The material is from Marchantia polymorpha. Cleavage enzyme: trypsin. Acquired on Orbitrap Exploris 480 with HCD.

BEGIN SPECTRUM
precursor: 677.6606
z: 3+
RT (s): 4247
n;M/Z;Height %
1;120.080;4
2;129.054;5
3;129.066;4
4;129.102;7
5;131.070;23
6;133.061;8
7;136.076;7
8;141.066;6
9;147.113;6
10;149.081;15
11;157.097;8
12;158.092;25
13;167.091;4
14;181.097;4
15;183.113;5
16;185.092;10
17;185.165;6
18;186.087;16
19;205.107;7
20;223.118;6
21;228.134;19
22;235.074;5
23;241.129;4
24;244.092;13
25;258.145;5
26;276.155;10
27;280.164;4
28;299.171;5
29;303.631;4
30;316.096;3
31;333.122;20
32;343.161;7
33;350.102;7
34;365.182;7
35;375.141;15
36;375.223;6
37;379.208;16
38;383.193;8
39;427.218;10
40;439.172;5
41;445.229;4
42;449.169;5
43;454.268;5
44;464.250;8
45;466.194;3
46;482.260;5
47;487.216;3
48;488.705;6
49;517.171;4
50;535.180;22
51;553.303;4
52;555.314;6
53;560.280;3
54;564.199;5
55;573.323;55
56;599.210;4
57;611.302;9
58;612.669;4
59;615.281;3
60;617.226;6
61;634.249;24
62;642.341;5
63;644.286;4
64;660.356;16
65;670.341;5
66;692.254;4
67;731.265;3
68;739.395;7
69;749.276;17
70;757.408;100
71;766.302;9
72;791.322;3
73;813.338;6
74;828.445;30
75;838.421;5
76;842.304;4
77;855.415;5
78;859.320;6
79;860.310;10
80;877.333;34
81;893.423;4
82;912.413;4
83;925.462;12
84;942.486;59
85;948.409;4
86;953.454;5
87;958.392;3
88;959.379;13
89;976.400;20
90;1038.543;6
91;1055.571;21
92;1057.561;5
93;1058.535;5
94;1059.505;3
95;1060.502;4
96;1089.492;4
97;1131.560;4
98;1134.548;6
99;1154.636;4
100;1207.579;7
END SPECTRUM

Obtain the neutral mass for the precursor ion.
2029.960 Da, the result of (m/z minus 1.00728) times 3.

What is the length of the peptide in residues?
19 amino acid residues.

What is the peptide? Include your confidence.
{"NAM[+15.9949]SDVDQVINAPSPTVEK": "firm"}

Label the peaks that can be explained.
- y1, 147.113
- y2, 276.155
- y3, 375.223
- y5, 573.323
- y6, 660.356
- y7, 757.408
- y7^2+, 379.208
- y8, 828.445
- y9, 942.486
- y10, 1055.571
- y11, 1154.636
- b2, 186.087
- b3, 333.122
- b5, 535.180
- b6, 634.249
- b7, 749.276
- b8, 877.333
- b9, 976.400
- b10, 1089.492
- y1-H2O, 129.102
- y2-H2O, 258.145
- y5-H2O, 555.314
- y6-H2O, 642.341
- y7-H2O, 739.395
- y9-NH3, 925.462
- y10-NH3, 1038.543
- b3-NH3, 316.096
- b5-H2O, 517.171
- b6-NH3, 617.226
- b7-H2O, 731.265
- b8-CH4SO, 813.338
- b8-H2O, 859.320
- b8-NH3, 860.310
- b9-H2O, 958.392
- b9-NH3, 959.379
- a2, 158.092
- a9, 948.409
- int. PS-CO, 157.097
- int. PS, 185.092
- int. QV, 228.134
- int. M[+15.9949]S, 235.074
- int. DQ, 244.092
- int. INA, 299.171
- int. VDQ, 343.161
- int. M[+15.9949]SD, 350.102
- int. PSPT, 383.193
- int. PTVE, 427.218
- int. M[+15.9949]SDV, 449.169
- int. PSPTV, 482.260
- int. PSPTVE, 611.302